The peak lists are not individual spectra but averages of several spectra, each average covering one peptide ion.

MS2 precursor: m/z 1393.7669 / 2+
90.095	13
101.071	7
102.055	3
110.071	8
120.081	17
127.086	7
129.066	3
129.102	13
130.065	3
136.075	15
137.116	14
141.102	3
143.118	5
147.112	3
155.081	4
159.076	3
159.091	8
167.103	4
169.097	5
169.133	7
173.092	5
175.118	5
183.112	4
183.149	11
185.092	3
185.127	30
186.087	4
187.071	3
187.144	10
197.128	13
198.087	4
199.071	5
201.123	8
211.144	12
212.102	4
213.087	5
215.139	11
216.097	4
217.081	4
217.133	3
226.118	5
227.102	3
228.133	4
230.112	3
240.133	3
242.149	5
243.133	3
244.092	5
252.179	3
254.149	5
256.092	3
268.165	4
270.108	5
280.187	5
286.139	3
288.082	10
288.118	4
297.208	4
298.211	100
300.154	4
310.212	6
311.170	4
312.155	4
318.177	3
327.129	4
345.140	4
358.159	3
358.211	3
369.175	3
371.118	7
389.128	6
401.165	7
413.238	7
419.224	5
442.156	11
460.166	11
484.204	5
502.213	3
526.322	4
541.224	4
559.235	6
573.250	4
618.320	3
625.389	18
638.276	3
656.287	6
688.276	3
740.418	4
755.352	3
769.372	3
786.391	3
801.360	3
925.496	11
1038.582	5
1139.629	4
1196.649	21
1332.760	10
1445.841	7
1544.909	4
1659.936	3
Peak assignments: y1 at 185.127, y2 at 298.211, y3 at 413.238, y4 at 526.322, y5 at 625.389, y6 at 740.418, y8 at 925.496, y9 at 1038.582, y10 at 1139.629, y11 at 1196.649, y12 at 1332.760, y13 at 1445.841, y14 at 1544.909, y15 at 1659.936, b2 at 215.139, b8 at 786.391, b2-18 at 197.128, b3-18 at 310.212, b8-17 at 769.372, a2 at 187.144, DTA-18 internal at 270.108, DTA internal at 288.118, AVE internal at 300.154, GDTA internal at 345.140, ELD internal at 358.159, imm Q at 101.071, imm E at 102.055
Peptide call: LTLNGDTAVELDVLK(+8)GTLGQDVIDIR(+10) (high, 99%)

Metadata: Sample species: Escherichia coli. Method used for fragmentation: HCD.